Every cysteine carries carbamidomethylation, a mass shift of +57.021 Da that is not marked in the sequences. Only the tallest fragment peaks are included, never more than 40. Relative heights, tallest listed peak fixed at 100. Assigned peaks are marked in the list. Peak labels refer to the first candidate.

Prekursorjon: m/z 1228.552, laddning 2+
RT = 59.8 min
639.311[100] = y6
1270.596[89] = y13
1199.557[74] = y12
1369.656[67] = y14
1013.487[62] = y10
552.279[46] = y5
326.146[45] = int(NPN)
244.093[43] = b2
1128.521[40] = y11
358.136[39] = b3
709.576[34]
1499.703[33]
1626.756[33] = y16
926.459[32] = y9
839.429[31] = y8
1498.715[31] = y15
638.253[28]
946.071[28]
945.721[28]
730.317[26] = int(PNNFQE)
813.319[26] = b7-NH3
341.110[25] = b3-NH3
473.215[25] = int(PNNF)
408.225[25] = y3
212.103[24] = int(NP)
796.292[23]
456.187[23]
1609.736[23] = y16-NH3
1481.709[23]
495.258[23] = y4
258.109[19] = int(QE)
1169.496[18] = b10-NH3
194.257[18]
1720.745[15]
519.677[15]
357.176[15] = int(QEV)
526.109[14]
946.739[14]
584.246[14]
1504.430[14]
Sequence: NENPNNFQEVAADSSSISGSNFK (0.99)
Elemental formula: C102H154N30O41
Calculated monoisotopic mass: 2455.0888 Da
Cleavages seen: 15 of 22
From protein: Pancreatic triacylglycerol lipase (PNLIP, P16233)
Species: Homo sapiens
Measured neutral mass: 2455.089 Da
Order not shown by the fragments: N1-E2, P4-F7, S16-I17, N21-K23

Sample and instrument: Species sampled: Homo sapiens. Sample conditions: clinical group: histologically normal; time: adult; material: pancreas; extract: basic reversed-phase peptide fractionation; method: basic reversed-phase fractionation, LTQ Orbitrap Elite; fraction: 01. The spectra were recorded with HCD fragmentation.